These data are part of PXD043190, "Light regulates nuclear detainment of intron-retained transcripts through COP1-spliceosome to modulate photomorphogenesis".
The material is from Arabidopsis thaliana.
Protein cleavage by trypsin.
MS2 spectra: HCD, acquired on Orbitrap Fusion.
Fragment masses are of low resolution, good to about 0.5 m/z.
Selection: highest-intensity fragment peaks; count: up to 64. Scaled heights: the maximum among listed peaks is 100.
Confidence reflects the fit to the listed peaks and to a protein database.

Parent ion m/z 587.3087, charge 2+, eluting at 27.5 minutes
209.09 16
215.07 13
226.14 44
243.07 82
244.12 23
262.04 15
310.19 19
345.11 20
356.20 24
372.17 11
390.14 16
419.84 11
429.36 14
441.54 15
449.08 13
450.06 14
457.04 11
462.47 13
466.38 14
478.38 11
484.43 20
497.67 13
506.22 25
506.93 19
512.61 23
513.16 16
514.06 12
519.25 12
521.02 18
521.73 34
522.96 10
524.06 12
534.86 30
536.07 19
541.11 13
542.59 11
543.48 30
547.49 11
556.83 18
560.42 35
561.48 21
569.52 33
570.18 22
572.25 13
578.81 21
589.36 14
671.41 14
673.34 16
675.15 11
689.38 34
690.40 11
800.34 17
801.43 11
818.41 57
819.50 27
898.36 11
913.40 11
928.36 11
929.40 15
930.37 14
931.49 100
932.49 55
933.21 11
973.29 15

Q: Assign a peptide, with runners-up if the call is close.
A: NQLEEGLKDK
Estimated confidence: 0.99

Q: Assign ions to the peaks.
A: 931.49 = y8 | 243.07 = b2 | 818.41 = y7 | 932.49 = y8 M+1 | 226.14 = b2-NH3 | 560.42 = y5 | 689.38 = y6 | 819.50 = y7 M+1 | 356.20 = b3 | 390.14 = y3 | 262.04 = y2 | 671.41 = y6-H2O or b6 | 466.38 = y8(2+) | 215.07 = a2 | 690.40 = y6 M+1 | 372.17 = y3-H2O